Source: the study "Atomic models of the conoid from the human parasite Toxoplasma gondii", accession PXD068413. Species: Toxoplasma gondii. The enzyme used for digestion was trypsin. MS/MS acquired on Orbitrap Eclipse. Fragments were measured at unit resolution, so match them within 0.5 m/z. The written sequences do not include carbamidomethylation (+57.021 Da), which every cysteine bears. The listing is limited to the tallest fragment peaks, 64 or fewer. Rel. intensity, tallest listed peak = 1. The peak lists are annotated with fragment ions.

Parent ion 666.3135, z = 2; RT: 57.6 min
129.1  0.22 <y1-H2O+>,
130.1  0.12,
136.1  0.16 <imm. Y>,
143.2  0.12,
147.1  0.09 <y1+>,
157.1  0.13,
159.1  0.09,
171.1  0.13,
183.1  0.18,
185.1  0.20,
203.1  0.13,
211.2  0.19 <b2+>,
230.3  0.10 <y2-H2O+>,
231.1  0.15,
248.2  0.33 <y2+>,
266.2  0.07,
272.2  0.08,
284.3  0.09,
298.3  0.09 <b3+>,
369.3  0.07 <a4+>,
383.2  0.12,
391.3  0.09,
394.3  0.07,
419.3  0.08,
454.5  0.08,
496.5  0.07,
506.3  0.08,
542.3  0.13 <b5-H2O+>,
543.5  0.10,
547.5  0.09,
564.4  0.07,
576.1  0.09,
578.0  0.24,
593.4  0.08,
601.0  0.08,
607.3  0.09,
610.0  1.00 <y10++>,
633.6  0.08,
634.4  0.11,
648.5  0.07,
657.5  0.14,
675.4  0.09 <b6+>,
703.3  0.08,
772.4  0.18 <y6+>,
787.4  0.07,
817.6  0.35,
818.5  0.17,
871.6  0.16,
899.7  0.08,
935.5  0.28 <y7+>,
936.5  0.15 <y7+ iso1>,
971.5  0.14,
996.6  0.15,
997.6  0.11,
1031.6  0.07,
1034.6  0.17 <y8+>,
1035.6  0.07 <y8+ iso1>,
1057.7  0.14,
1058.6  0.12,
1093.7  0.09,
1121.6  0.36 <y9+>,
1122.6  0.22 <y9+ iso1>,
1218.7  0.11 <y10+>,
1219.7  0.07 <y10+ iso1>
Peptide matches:
* IPSVYDM(+15.99)FDTK, confident
Mods: oxidation on M7 | Calculated mass: 1330.6115 Da | Precursor mass error: +0.7 ppm | Bond coverage: 8 of 10 | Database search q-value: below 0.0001 | Protein: Transmembrane protein (TGME49_299780, S8G1N9) | Location: 119-129 | Protein's organism: Toxoplasma gondii | Measured neutral mass: 1330.612 Da